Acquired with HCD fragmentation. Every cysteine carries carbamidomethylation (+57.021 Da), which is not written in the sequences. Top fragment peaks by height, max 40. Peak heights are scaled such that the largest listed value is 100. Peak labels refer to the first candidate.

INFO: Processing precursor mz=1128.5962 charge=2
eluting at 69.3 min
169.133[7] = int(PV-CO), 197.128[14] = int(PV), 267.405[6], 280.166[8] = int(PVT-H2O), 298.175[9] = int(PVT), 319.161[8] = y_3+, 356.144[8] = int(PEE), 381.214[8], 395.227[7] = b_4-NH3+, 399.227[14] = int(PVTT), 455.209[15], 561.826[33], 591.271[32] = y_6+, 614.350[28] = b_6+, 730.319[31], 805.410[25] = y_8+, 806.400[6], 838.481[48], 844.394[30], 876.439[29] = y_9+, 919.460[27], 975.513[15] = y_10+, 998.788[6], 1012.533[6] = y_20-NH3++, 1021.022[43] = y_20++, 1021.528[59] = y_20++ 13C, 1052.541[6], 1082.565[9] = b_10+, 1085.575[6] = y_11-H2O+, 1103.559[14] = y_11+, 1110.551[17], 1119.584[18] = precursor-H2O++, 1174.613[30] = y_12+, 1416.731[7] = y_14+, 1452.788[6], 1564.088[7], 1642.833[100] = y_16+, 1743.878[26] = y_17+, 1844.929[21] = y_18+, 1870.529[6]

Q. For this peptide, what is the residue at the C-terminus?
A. That is lysine (K).

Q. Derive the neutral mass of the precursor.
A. Using (m/z − 1.00728) × 2, the mass is 2255.178 Da.

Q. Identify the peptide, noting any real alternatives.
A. SKPVTTPEEIAQVATISANGDK
Probability correct: 90%
Competing matches: -